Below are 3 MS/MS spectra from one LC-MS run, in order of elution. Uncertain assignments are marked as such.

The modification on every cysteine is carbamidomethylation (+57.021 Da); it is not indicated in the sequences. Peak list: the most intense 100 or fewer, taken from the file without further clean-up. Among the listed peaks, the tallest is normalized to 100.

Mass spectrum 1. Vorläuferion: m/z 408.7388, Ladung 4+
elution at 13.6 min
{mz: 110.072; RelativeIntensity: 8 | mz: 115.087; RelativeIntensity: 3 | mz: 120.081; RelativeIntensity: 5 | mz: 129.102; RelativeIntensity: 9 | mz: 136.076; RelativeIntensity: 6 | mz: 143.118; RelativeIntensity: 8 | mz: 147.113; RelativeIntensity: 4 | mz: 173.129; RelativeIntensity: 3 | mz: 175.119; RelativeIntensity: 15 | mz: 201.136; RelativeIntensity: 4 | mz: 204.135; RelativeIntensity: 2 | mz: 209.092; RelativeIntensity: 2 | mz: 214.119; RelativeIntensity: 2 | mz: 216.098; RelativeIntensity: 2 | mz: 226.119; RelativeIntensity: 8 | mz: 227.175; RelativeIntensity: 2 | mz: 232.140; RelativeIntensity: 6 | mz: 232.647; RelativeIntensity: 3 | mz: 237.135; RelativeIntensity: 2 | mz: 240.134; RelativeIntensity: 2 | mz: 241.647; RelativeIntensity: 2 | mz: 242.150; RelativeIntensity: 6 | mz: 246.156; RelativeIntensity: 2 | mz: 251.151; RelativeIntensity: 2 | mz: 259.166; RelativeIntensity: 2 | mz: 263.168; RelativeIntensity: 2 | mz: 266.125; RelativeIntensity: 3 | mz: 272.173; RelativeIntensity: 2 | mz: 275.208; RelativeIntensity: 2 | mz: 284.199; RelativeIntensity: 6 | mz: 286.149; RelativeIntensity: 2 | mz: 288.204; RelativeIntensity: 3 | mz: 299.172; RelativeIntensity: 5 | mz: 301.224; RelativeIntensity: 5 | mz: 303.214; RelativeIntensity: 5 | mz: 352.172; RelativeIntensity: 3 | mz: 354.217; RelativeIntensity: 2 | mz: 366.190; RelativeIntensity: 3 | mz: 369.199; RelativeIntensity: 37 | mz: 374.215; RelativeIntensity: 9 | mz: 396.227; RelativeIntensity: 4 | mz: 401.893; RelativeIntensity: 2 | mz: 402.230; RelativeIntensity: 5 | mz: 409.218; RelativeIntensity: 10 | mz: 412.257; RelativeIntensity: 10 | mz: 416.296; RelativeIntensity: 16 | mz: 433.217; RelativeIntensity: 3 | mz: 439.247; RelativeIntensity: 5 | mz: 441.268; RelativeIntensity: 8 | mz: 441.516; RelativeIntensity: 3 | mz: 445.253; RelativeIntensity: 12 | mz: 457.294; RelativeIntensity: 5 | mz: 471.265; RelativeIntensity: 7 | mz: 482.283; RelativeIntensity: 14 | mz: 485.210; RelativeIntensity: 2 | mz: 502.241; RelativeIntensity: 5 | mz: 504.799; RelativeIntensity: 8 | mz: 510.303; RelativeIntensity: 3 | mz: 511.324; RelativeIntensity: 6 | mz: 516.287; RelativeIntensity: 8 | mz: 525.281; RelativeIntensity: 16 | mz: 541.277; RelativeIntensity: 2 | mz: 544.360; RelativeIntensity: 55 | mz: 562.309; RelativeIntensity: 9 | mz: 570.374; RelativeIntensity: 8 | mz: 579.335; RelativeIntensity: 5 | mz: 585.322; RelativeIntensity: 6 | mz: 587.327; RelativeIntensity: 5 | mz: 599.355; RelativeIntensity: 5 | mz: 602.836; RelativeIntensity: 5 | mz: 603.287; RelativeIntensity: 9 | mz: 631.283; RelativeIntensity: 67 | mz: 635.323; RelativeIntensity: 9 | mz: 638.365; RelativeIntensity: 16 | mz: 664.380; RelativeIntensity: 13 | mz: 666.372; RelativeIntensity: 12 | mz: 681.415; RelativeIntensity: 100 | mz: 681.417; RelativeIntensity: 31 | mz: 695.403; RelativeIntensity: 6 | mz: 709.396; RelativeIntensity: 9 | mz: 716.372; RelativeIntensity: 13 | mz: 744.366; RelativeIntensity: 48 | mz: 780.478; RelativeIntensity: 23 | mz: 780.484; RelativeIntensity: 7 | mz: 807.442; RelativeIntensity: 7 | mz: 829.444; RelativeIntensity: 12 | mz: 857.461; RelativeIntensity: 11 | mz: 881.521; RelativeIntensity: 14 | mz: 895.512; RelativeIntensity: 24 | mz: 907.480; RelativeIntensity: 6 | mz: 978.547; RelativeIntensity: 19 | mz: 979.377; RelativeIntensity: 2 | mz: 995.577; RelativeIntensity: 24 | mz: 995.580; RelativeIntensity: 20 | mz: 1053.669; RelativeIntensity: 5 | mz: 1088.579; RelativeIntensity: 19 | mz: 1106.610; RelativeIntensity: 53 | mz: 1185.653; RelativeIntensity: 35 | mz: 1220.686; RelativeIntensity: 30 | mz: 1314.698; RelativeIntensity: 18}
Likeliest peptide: LGLQPQNTVHQLKR, probability 0.99
Matched peaks: 110.072 Imm-H, 143.118 a2, 175.119 y1, 284.199 b3, 299.172 internal GLQ, 303.214 y2, 396.227 internal GLQP, 412.257 b4, 416.296 y3, 441.268 y7 2+, 544.360 y4, 562.309 y9 2+, 664.380 y5-NH3, 666.372 y11-NH3 2+, 681.415 y5, 780.484 y6, 881.521 y7, 978.547 y8-NH3, 995.577 y8, 1088.579 b10, 1106.610 y9-NH3, 1220.686 y10
Probably co-isolated: RAPEALAAAAAGR [z=3] - 232.140 y2, 374.215 y4, 445.253 y5, 516.287 y6, 525.281 b5, 587.327 y7, 638.365 b6, 709.396 b7

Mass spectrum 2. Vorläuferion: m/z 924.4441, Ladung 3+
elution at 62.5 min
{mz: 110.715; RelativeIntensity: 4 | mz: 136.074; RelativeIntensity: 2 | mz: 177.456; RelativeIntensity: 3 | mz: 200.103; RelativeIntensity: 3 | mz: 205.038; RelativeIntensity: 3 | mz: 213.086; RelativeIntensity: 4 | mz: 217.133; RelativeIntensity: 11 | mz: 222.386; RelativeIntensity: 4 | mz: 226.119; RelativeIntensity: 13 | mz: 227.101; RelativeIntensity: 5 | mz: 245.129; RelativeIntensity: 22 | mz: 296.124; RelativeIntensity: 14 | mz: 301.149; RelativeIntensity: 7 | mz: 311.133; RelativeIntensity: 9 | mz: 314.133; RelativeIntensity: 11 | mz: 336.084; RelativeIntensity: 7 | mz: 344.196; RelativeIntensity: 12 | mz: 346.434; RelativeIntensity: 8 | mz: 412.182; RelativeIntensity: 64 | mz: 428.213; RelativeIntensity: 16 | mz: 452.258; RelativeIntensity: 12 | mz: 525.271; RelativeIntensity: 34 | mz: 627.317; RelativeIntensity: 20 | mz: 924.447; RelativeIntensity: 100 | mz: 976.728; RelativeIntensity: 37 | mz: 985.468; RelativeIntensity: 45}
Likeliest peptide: VEQAAQSAAEPQPDTLGAAPEGQPFVY, probability 0.60; none of these, probability 0.40
Matched peaks: 136.074 Imm-Y, 200.103 internal GAA, 296.124 internal PDT-H2O, 314.133 internal PDT, 344.196 internal PFV, 412.182 internal PEGQ, 428.213 b4, 525.271 y4, 627.317 b6, 924.447 precursor 3+, 985.468 b10

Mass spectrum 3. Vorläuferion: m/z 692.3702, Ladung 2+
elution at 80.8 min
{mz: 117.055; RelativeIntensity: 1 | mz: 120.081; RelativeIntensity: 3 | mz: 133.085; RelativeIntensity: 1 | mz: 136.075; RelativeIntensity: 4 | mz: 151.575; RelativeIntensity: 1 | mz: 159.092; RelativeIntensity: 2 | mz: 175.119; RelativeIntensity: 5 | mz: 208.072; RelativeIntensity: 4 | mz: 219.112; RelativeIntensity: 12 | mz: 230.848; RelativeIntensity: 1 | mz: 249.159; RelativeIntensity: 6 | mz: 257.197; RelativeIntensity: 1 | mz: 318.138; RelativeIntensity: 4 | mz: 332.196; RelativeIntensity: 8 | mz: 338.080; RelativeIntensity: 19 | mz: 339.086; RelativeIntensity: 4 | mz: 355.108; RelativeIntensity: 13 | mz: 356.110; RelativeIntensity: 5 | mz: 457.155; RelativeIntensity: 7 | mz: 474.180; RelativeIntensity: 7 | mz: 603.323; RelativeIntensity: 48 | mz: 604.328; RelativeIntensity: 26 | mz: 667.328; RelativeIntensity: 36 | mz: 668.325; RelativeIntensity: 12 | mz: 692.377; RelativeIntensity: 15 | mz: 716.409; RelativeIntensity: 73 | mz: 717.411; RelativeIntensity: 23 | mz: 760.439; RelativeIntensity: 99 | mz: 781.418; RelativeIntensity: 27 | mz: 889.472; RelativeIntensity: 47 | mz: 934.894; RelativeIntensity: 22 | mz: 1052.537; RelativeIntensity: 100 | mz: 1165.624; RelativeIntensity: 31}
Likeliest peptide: FALYEPVEFIR, probability 0.99
Matched peaks: 120.081 Imm-F, 136.075 Imm-Y, 175.119 y1, 219.112 b2, 332.196 b3, 760.439 y6, 889.472 y7, 1052.537 y8, 1165.624 y9

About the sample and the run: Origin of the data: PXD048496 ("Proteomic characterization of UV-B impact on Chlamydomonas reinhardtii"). The biological source of the sample is Chlamydomonas reinhardtii. Sample details: material: cells, membrane-enriched pellet; treatment: UV-B; time: 16 h; medium: High Salt Medium. Peptides were produced with trypsin as the protease. Acquisition was done on Q Exactive HF.